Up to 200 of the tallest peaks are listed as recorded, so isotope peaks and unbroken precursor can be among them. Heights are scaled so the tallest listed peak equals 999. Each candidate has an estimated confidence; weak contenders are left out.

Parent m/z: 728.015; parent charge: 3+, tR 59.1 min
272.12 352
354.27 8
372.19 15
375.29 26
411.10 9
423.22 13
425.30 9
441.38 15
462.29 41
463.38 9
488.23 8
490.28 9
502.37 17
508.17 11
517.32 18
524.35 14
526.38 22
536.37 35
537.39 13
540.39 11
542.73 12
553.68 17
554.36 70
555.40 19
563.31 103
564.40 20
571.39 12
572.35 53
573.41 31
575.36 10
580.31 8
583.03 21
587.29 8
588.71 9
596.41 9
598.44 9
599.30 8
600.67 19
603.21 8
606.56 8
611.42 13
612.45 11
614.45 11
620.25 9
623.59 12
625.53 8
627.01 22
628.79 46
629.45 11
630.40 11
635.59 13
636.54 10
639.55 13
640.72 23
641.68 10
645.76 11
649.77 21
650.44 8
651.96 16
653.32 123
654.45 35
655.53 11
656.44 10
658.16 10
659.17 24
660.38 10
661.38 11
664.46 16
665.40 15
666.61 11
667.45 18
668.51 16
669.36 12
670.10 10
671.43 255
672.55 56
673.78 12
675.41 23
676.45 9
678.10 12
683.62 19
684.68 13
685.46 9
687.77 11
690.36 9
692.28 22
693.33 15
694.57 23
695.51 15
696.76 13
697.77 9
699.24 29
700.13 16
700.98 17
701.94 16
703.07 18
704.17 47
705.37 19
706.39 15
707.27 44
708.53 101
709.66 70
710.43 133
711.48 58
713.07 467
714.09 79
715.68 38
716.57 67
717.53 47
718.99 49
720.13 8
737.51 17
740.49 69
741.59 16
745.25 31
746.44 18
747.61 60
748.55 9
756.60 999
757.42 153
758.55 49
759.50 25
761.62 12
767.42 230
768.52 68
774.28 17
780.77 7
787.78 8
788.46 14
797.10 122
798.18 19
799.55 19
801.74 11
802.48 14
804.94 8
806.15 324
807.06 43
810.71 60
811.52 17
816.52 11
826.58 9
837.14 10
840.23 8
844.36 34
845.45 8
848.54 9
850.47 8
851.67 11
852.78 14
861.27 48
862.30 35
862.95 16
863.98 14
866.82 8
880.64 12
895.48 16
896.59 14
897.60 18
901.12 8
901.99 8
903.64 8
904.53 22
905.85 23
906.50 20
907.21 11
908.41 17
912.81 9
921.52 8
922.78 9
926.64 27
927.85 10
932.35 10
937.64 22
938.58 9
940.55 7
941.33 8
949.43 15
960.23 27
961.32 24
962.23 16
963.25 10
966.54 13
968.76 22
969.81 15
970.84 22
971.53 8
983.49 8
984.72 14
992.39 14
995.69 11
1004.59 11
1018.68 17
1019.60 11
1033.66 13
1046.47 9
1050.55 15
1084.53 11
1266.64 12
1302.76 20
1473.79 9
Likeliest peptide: ELESIVSPAGDM(+15.99)GLGFTSEAR (99%)
Modifications: oxidation on M12
Chemical formula: C92H148N24O35S
Calculated mass: 2181.0260 Da
Cleavages seen: 10 of 20
Observed mass: 2181.023 Da
Specificity: one end was not made by the enzyme
Matched peaks: y3 375.29 | y4 462.29 | y4 M+1 463.38 | b5-H2O 554.36 | b5-H2O M+1 555.40 | y5 563.31 | y5 M+1 564.40 | b5 572.35 | y12++ 628.79 | b6-H2O 653.32 | b6-H2O M+1 654.45 | b6 671.43 | b6 M+1 672.55 | b14++ 708.53 | y6 710.43 | y6 M+1 711.48 | y14++ 713.07 | b7-H2O 740.49 | b7-H2O M+1 741.59 | y15++ 756.60 | y7 767.42 | y7 M+1 768.52 | y16-H2O++ 797.10 | y16++ 806.15 | b18++ 904.53 | b9 926.64 | y9 937.64 | y9 M+1 938.58

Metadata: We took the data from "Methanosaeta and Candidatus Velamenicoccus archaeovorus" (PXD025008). Peptides were generated by digestion with trypsin. Peptides were fragmented with CID and the spectra were recorded on LTQ Orbitrap Velos. MS2 resolution: low (0.5 m/z tolerance).